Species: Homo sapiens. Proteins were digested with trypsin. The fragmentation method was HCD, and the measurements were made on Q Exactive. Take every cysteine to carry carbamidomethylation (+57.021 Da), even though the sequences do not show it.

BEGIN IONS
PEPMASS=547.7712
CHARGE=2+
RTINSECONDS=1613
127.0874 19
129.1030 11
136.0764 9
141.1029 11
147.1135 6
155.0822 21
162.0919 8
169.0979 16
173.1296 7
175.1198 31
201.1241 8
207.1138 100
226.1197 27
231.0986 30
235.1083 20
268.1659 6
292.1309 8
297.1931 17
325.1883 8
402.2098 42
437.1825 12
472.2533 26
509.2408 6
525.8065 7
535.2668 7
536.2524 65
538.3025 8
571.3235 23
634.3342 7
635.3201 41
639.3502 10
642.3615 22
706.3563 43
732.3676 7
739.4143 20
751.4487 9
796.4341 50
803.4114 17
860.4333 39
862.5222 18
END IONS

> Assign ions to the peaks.
207.11 is a2; 536.25 is y4; 796.43 is y8-64; 706.36 is y6; 402.21 is y7^2+; 635.32 is y5; 860.43 is y8; 175.12 is y1; 226.12 is internal-GPA; 472.25 is y4-64; 571.32 is y5-64; 642.36 is y6-64; 155.08 is internal-GP; 739.41 is y7-64; 235.11 is b2; 127.09 is internal-GP-28; 803.41 is y7; 169.10 is internal-PA; 437.18 is y3; 141.10 is internal-PA-28; 292.13 is b3; 325.19 is internal-GPAV; 268.17 is internal-PAV

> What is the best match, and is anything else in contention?
SFGPAVVM[Oxidation]N[Deamidated]R
How sure: very strong

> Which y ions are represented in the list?
y1, y3, y4, y5, y6, y7 and y8.